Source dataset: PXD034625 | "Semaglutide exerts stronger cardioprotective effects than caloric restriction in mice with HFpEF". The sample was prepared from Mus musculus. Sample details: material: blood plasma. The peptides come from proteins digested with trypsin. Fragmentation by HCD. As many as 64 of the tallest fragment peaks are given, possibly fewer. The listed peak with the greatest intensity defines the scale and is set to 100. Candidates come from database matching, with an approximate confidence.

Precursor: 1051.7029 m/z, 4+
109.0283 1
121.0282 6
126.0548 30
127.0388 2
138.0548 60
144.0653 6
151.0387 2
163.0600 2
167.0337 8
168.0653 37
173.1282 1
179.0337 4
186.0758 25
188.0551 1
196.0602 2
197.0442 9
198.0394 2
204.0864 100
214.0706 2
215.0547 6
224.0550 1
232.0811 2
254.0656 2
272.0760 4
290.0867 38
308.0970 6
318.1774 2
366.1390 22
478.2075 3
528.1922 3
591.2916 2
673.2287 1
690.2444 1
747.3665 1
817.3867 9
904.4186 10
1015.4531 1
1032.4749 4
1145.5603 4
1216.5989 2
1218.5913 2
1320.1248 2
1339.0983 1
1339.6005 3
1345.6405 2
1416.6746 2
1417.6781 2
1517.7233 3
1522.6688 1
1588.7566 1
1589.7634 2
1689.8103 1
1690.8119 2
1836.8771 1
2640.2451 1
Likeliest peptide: SLGEVN[+1767.6191]FTATAEALQSPELC[+57.0215]GNK (confidence 0.90)
Modified residues: an N-glycan of composition HexNAc4Hex4NeuGc1 on N6 and carbamidomethylation on C20 | Formula: C170H275N33O87S | Theoretical neutral mass: 4202.7830 Da | From protein: Pregnancy zone protein (Pzp, Q61838) | Position in protein: 876-898 | Taxon: Mus musculus | Observed mass: 4202.782 Da | Residues whose order the peaks leave open: S1-N6, P17-E18, G21-K23
Identified fragments: y3 = 318.1774 | y4 = 478.2075 | y5 = 591.2916 | y7 = 817.3867 | y8 = 904.4186 | y9 = 1032.4749 | y10 = 1145.5603 | y11 = 1216.5989 | y12 = 1345.6405 | y13 = 1416.6746 | y14 = 1517.7233 | y15 = 1588.7566 | y16 = 1689.8103 | y17 = 1836.8771 | b7 = 747.3665 | y9-NH3 = 1015.4531 | a2 = 173.1282 | oxonium HexNAc fragment = 138.0548 | oxonium HexNAc fragment = 144.0653 | oxonium HexNAc-2H2O = 168.0653 | oxonium HexNAc-H2O = 186.0758 | oxonium HexNAc = 204.0864 | oxonium NeuGc-H2O = 290.0867 | oxonium NeuGc = 308.0970 | oxonium HexHexNAc = 366.1390 | oxonium Hex2HexNAc = 528.1922 | Y0++ = 1218.5913 | Y1++ = 1320.1248 | y13 iso1 = 1417.6781 | y15 iso1 = 1589.7634 | y16 iso1 = 1690.8119